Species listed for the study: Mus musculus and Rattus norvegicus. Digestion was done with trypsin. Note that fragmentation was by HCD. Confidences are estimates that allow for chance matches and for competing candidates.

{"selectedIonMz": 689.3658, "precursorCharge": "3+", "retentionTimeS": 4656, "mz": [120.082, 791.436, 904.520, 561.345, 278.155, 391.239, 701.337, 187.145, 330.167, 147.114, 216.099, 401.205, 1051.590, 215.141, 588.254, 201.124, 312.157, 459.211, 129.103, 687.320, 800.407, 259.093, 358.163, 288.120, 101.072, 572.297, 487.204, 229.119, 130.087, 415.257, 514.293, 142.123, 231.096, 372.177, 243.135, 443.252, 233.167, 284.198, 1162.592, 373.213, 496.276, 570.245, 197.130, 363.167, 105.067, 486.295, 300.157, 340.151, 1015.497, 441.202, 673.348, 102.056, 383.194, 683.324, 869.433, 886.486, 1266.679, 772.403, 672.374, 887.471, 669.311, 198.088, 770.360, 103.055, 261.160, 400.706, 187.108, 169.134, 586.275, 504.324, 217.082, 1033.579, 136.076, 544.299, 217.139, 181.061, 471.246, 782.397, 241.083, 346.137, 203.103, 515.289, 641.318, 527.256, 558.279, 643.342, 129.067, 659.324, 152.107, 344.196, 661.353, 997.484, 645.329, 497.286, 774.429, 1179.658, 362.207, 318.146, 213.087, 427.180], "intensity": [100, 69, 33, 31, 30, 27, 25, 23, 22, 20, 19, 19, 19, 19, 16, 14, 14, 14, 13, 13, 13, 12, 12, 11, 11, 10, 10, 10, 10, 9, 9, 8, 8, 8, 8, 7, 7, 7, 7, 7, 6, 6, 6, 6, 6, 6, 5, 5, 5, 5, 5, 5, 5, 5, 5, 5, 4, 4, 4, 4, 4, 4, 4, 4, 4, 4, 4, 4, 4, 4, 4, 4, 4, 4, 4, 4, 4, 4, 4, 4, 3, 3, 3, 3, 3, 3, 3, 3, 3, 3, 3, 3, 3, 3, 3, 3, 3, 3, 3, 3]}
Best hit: ITDIEEVSQFLTEGIIMK (99%)
Chemical formula: C92H152N20O31S; Observed mass: 2065.076 Da; Order not fixed by the main ion series: I1-T2, T12-E13
What each peak is: 101.072 (immonium Q) | 102.056 (immonium E) | 120.082 (immonium F) | 129.103 (y1-H2O) | 130.087 (y1-NH3) | 147.114 (y1) | 187.108 (VS internal) | 187.145 (a2) | 197.130 (b2-H2O) | 198.088 (SQ-H2O internal) | 201.124 (DI-CO internal) | 203.103 (TE-CO internal) | 213.087 (TE-H2O internal) | 215.141 (b2) | 216.099 (SQ internal) | 217.082 (TD internal) | 229.119 (DI internal) | 231.096 (TE internal) | 233.167 (FL-CO internal) | 241.083 (EE-H2O internal) | 243.135 (IE internal) | 259.093 (EE internal) | 261.160 (FL internal) | 278.155 (y2) | 284.198 (GII internal) | 288.120 (TEG internal) | 300.157 (EGI internal) | 312.157 (b3-H2O) | 330.167 (b3) | 340.151 (DIE-H2O internal) | 344.196 (FLT-H2O internal) | 358.163 (DIE internal) | 362.207 (FLT internal) | 363.167 (SQF internal) | 372.177 (IEE internal) | 391.239 (y3) | 401.205 (LTEG internal) | 415.257 (a4) | 443.252 (b4) | 459.211 (TDIE internal) | 471.246 (IEEV internal) | 487.204 (DIEE internal) | 504.324 (y4) | 544.299 (a5) | 561.345 (y5) | 572.297 (b5) | 672.374 (y6-H2O) | 673.348 (a6) | 683.324 (b6-H2O) | 701.337 (b6) | 782.397 (b7-H2O) | 791.436 (y7) | 800.407 (b7) | 869.433 (b8-H2O) | 904.520 (y8) | 997.484 (b9-H2O) | 1015.497 (b9) | 1033.579 (y9-H2O) | 1051.590 (y9) | 1179.658 (y10) | 1266.679 (y11)